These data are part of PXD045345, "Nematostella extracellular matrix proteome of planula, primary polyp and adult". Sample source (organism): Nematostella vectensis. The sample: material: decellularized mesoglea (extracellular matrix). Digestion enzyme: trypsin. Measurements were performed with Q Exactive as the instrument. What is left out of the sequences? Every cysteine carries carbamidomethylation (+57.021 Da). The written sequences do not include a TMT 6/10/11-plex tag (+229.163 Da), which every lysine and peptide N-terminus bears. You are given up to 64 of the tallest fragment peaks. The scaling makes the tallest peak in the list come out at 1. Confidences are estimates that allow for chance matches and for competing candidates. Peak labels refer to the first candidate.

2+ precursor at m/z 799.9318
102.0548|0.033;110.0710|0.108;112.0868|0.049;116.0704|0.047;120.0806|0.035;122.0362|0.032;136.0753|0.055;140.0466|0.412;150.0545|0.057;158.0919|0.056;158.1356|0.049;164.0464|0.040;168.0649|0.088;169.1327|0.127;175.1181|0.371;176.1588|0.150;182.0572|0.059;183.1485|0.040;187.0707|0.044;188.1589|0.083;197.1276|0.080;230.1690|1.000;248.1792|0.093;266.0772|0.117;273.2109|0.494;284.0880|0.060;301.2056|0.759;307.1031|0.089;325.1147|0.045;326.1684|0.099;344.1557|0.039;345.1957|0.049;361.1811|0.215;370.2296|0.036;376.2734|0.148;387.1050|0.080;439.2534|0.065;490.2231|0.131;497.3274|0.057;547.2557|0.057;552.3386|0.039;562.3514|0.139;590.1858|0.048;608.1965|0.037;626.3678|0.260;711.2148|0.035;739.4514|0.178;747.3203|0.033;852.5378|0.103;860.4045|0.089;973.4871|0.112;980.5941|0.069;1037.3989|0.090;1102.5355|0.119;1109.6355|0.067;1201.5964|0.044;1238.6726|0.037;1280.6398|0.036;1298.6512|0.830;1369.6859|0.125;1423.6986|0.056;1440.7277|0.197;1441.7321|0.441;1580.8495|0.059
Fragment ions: 175.1181 = y1+ +R | 361.1811 = y3+ +GE | 490.2231 = y4+ +E | 747.3203 = y6+ +QE | 860.4045 = y7+ +L | 973.4871 = y8+ +I | 1102.5355 = y9+ +E | 1201.5964 = y10+ +V | 1298.6512 = y11+ +P | 301.2056 = b1+ +A | 497.3274 = b3+ +PV | 626.3678 = b4+ +E | 739.4514 = b5+ +I | 852.5378 = b6+ +L | 980.5941 = b7+ +Q | 1109.6355 = b8+ +E | 1238.6726 = b9+ +E | 158.0919 = y1-NH3+ | 344.1557 = y3-NH3+ | 1280.6398 = y11-H2O+ | 273.2109 = a1+ | 169.1327 = int PV-CO | 187.0707 = int EG | 197.1276 = int PV | 326.1684 = int PVE | 439.2534 = int PVEI | 552.3386 = int PVEIL | 102.0548 = immonium E | 112.0868 = immonium R-NH3 | 230.1690 = tag ion
First choice: APVEILQEEGER 99%
Monoisotopic mass: 1597.8514 Da; Explained intensity: 63%; Bonds covered: 10 of 11; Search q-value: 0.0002; Species: Nematostella vectensis; Precursor neutral mass: 1597.849 Da